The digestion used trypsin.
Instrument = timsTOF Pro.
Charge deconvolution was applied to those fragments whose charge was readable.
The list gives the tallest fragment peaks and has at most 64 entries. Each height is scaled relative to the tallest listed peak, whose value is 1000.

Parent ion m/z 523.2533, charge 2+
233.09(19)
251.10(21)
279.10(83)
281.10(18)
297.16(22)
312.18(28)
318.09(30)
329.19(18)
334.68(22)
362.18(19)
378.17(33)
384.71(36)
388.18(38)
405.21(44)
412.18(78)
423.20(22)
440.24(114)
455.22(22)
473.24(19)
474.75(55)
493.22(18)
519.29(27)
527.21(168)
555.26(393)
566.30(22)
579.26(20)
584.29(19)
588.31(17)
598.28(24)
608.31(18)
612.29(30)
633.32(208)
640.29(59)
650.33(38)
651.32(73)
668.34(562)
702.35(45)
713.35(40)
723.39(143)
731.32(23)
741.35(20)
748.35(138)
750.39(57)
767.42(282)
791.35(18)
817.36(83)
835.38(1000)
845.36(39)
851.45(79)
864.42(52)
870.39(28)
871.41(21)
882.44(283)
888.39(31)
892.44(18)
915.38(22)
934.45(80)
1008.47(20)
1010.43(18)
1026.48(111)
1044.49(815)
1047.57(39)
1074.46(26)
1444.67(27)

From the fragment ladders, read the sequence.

With m/z 523.2533 and charge 2+, the precursor has a neutral mass of 1044.492 Da.

y ions: C-terminus first, starting mass water plus a proton (19.018):
y2 312.18: +293.16 = a gap that may be H + R (this step gives no order)
y3 440.24: +128.06 = Q
y4 555.26: +115.02 = D
y5 668.34: +113.08 = L/I
y6 767.42: +99.08 = V
y7 882.44: +115.02 = D
Gap from the last y ion to MH+: 163.06 = Y

Here is the b series, read from the N-terminus and starting from a proton (1.007):
b2 279.10: +278.09 = a gap that may be D + Y, or F + M, or M + M(+15.99) (this step gives no order)
b3 378.17: +99.07 = V

Sequence with mass gaps: YDVLDQ<293.16>. Mass does not tell L from I, so L stands for either.

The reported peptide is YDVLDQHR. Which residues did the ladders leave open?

HR accounts for the 293.16 gap (calc. 293.160).
Its calculated mass is 1044.499 Da, and the precursor gives 1044.492.

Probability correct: 0.99
Annotation: 312.18: y2+; 440.24: y3+; 555.26: y4+; 668.34: y5+; 334.68: y5++; 767.42: y6+; 882.44: y7+; 279.10: b2+; 378.17: b3+; 423.20: y3-NH3+; 651.32: y5-NH3+; 750.39: y6-NH3+; 864.42: y7-H2O+; 473.24: b4-H2O+; 251.10: a2+